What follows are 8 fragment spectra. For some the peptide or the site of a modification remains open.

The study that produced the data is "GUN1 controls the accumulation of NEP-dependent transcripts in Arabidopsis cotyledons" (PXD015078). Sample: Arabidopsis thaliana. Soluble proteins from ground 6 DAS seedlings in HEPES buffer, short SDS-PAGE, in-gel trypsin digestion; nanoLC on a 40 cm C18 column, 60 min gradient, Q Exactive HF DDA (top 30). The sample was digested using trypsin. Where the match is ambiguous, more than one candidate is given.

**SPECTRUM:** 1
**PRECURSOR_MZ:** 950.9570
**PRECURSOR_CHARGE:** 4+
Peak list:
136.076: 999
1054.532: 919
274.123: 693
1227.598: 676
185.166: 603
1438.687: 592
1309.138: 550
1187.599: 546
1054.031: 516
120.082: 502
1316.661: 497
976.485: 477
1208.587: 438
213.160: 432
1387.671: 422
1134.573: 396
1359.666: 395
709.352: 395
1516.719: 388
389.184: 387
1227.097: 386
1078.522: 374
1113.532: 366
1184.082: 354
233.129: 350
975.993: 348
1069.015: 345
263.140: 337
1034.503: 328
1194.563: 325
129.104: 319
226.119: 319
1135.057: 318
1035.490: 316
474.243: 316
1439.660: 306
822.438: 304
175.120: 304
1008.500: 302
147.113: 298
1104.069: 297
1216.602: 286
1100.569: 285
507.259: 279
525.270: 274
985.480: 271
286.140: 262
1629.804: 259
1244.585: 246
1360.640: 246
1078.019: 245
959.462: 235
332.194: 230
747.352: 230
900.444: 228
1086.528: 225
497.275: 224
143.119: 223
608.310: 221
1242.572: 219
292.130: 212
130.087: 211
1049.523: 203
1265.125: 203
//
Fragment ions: 147.113 is y(1), 332.194 is y(3), 608.310 is y(5), 709.352 is y(6), 822.438 is y(7), 1113.532 is y(10), 1242.572 is y(11), 747.352 is b(6), 1034.503 is b(18)^2, 1078.019 is b(19)^2, 1134.573 is b(20)^2, 129.104 is y(1)-H2O, 130.087 is y(1)-NH3, 1049.523 is y(10)-CH4SO, 1069.015 is b(19)-H2O^2, 120.082 is immonium F, 136.076 is immonium Y, 1078.522 is b(19)^2+i
Rank 1: AFVEHYYSTFDANRPGLVSLYQEGSM[+15.9949]LTFEGQK
Confidence in the match: highly likely
Runners-up: none found
Modified residues: oxidation on M26 | Elemental formula: C172H250N42O54S | Calculated mass: 3799.7828 Da | Stretches of unproven order: A1-Y6, Y7-V18, Y21-Q22, G24-M26, F29-E30, G31-Q32

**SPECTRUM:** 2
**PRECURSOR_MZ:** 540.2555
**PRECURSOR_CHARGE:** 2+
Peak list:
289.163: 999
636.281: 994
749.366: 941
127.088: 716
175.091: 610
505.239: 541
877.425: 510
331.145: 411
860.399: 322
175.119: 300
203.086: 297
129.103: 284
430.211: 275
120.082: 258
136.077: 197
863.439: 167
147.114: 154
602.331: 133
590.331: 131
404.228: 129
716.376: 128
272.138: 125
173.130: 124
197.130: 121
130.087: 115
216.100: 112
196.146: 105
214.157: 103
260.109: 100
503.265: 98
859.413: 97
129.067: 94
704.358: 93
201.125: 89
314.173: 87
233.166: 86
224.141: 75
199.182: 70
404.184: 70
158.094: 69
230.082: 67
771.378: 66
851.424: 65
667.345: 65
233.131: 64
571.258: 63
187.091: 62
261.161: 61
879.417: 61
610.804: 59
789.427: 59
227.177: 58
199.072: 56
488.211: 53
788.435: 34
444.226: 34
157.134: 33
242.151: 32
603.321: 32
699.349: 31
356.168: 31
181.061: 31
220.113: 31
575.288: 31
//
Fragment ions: 175.119 is y(1), 289.163 is y(2), 505.239 is y(4), 636.281 is y(5), 749.366 is y(6), 877.425 is y(7), 203.086 is b(2), 331.145 is b(3), 444.226 is b(4), 158.094 is y(1)-NH3, 272.138 is y(2)-NH3, 488.211 is y(4)-NH3, 859.413 is y(7)-H2O, 860.399 is y(7)-NH3, 430.211 is y(7)-H2O^2, 175.091 is a(2), 214.157 is int. QL-CO, 242.151 is int. QL, 260.109 is int. MQ
Rank 1: AMQLMTDNR
Confidence in the match: almost certain
Runners-up: none found
Modified residues: none | Elemental formula: C42H74N14O15S2 | Calculated mass: 1078.4899 Da | Stretches of unproven order: A1-M2, T6-D7

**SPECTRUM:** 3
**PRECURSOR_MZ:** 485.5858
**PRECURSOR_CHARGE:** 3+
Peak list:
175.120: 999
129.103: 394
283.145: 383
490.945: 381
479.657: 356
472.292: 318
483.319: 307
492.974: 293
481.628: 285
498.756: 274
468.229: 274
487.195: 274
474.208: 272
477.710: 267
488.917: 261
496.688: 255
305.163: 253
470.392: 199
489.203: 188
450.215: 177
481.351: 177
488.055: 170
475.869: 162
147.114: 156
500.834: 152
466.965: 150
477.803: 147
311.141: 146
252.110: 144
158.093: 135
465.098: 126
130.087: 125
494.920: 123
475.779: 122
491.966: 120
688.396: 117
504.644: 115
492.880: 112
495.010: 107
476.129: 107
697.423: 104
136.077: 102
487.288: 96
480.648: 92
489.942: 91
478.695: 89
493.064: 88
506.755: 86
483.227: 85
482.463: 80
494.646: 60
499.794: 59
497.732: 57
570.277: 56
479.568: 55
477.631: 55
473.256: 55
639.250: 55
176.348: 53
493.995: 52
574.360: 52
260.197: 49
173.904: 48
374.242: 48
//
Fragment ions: 147.114 is y(1), 260.197 is y(2), 374.242 is y(3), 574.360 is y(5), 688.396 is y(6), 252.110 is b(2), 639.250 is b(6), 129.103 is y(1)-H2O, 130.087 is y(1)-NH3
Rank 1: HNQGSDKNSINLK
Confidence in the match: highly likely
Runners-up: none found
Modified residues: none | Elemental formula: C59H99N21O22 | Calculated mass: 1453.7274 Da | Stretches of unproven order: H1-N2, Q3-D6, S9-I10

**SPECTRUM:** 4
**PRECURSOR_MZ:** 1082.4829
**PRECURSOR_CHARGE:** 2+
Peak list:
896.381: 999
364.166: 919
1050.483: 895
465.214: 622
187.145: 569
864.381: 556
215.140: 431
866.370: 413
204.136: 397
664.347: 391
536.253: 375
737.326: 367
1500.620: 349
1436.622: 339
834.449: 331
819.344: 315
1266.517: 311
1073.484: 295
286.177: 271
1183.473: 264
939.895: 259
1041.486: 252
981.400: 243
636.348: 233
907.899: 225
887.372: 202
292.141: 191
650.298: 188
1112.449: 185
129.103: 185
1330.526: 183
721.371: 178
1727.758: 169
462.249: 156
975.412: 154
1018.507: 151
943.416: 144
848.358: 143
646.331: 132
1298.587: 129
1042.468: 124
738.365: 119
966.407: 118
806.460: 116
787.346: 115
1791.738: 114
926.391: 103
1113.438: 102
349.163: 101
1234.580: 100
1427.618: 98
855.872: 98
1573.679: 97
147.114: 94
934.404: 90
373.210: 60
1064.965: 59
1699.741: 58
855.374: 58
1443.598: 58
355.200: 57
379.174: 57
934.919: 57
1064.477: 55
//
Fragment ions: 147.114 is y(1), 204.136 is y(2), 364.166 is y(3), 465.214 is y(4), 536.253 is y(5), 650.298 is y(6), 737.326 is y(7), 866.370 is y(8), 981.400 is y(9), 1112.449 is y(10), 1183.473 is y(11), 1330.526 is y(12), 1443.598 is y(13), 1500.620 is y(14), 819.344 is y(15)^2, 1791.738 is y(17), 896.381 is y(17)^2, 939.895 is y(18)^2, 975.412 is y(19)^2, 215.140 is b(2), 286.177 is b(3), 373.210 is b(4), 664.347 is b(7), 721.371 is b(8), 834.449 is b(9), 1298.587 is b(13), 1427.618 is b(14), 1699.741 is b(17), 129.103 is y(1)-H2O, 848.358 is y(8)-H2O, 1266.517 is y(12)-CH4SO, 1436.622 is y(14)-CH4SO, 1573.679 is y(15)-CH4SO, 787.346 is y(15)-CH4SO^2, 1727.758 is y(17)-CH4SO, 864.381 is y(17)-CH4SO^2, 887.372 is y(17)-H2O^2, 907.899 is y(18)-CH4SO^2, 943.416 is y(19)-CH4SO^2, 966.407 is y(19)-H2O^2, 355.200 is b(4)-H2O, 646.331 is b(7)-H2O, 187.145 is a(2), 636.348 is a(7), 806.460 is a(9), 1050.483 is parent-CH4SO^2, 1073.484 is parent-H2O^2, 292.141 is int. PGH, 349.163 is int. PGHG, 379.174 is int. SPGH, 462.249 is int. PGHGI
Rank 1: TIASPGHGIM[+15.9949]AMDESNATC[+57.0215]GK
Confidence in the match: almost certain
Runners-up: none found
Modified residues: oxidation on M10 and carbamidomethylation on C19 | Elemental formula: C86H142N26O33S3 | Calculated mass: 2162.9395 Da | Stretches of unproven order: T1-I2, P5-G6

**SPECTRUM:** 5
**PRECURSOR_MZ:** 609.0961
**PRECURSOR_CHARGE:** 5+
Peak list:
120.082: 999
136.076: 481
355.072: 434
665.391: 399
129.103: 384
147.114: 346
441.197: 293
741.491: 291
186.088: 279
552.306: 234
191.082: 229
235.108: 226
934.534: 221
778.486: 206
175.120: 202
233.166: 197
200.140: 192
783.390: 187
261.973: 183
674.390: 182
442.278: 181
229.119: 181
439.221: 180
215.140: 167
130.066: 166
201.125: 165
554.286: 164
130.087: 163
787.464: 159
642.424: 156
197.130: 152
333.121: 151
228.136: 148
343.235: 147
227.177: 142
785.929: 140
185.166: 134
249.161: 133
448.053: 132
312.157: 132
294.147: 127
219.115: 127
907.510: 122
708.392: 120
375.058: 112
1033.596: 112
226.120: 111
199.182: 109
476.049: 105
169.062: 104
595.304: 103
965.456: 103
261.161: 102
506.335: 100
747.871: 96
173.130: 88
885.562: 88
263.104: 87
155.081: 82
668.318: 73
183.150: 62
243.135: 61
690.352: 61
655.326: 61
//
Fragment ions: 175.120 is y(1), 655.326 is y(7), 219.115 is y(7)^3, 965.456 is y(9), 243.135 is b(2), 783.390 is b(7), 554.286 is b(5)-NH3, 668.318 is b(6)-H2O, 215.140 is a(2), 186.088 is int. AGG, 120.082 is immonium F, 136.076 is immonium Y
Rank 1: ELAEKDPQAFIC[+57.0215]HFYNIYFAHSAGGR
Confidence in the match: about even
Runners-up: none found

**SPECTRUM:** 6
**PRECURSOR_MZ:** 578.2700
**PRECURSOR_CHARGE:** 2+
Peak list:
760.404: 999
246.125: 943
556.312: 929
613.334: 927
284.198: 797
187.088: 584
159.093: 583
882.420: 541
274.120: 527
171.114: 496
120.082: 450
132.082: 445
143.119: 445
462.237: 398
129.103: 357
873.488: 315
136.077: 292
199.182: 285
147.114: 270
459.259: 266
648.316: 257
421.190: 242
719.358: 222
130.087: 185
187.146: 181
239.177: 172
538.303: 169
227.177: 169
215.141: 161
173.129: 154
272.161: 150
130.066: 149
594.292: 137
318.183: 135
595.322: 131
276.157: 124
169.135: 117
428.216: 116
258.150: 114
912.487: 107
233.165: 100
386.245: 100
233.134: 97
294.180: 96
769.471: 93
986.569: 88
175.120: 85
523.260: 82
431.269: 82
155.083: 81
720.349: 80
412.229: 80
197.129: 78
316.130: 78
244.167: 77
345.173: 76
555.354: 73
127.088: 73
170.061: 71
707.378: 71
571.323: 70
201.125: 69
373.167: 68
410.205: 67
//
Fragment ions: 147.114 is y(1), 276.157 is y(2), 462.237 is y(3), 648.316 is y(4), 719.358 is y(5), 882.420 is y(6), 274.120 is b(2), 129.103 is y(1)-H2O, 130.087 is y(1)-NH3, 246.125 is a(2), 421.190 is int. WYA, 136.077 is immonium Y, 159.093 is immonium W
Rank 1: SWYAWWEK
Confidence in the match: almost certain
Runners-up: none found
Modified residues: none | Elemental formula: C59H70N12O13 | Calculated mass: 1154.5185 Da | Stretches of unproven order: S1-W2

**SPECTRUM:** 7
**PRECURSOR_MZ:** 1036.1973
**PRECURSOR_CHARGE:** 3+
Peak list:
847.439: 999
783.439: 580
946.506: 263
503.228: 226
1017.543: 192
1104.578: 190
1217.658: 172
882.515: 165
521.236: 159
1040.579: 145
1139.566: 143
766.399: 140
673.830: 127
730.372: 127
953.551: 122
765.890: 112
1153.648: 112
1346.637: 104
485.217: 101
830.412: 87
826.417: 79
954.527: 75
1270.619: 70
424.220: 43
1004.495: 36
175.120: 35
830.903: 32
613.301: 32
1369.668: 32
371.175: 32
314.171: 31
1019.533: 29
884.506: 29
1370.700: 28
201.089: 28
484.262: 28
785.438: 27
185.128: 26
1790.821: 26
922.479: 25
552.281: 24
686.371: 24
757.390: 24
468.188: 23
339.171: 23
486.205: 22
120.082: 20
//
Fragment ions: 175.120 is y(1), 847.439 is y(7), 424.220 is y(7)^2, 946.506 is y(8), 1017.543 is y(9), 1104.578 is y(10), 1217.658 is y(11), 521.236 is b(6), 1004.495 is b(10), 1346.637 is b(13), 783.439 is y(7)-CH4SO, 830.412 is y(7)-NH3, 953.551 is y(9)-CH4SO, 1040.579 is y(10)-CH4SO, 503.228 is b(6)-H2O, 185.128 is int. LA, 201.089 is int. AE, 314.171 is int. LAE, 371.175 is int. PC[+57.0215]L, 484.262 is int. PC[+57.0215]LL, 613.301 is int. PC[+57.0215]LLE, 120.082 is immonium F
Rank 1: GTSFGAPC[+57.0215]LLENVLAEMVISAVPSIEM[+15.9949]VR
Confidence in the match: highly likely
Runners-up: none found
Modified residues: carbamidomethylation on C8 and oxidation on M27 | Elemental formula: C135H224N34O43S3 | Calculated mass: 3105.5549 Da | Stretches of unproven order: G1-A6, P7-L10, E11-V13, L14-V18, P23-V28

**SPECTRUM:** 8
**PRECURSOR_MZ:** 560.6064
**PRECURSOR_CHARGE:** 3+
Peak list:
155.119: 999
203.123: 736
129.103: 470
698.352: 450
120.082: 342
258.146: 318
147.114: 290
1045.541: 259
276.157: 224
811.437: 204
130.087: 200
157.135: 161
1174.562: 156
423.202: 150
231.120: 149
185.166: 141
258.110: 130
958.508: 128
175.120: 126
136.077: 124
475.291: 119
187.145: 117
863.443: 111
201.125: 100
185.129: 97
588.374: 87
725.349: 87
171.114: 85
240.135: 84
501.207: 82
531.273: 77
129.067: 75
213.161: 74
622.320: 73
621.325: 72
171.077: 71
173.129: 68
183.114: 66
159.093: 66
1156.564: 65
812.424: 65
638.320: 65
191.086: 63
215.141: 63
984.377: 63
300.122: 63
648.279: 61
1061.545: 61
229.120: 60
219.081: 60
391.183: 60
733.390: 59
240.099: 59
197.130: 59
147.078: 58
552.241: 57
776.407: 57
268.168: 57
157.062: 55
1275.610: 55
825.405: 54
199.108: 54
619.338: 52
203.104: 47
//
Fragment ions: 147.114 is y(1), 276.157 is y(2), 391.183 is y(3), 698.352 is y(6), 811.437 is y(7), 958.508 is y(8), 1045.541 is y(9), 638.320 is y(11)^2, 725.349 is y(13)^2, 231.120 is b(2), 129.103 is y(1)-H2O, 130.087 is y(1)-NH3, 258.146 is y(2)-H2O, 1156.564 is y(10)-H2O, 203.123 is a(2), 171.114 is int. GL, 191.086 is int. MS-CO, 201.125 is int. LD-CO, 219.081 is int. MS, 229.120 is int. LD, 423.202 is int. HGLD, 120.082 is immonium F
Rank 1: VMSSTESFIHGLDEK
Confidence in the match: almost certain
Runners-up: none found
Modified residues: none | Elemental formula: C72H114N18O26S | Calculated mass: 1678.7872 Da | Stretches of unproven order: V1-M2, T5-E6, H10-L12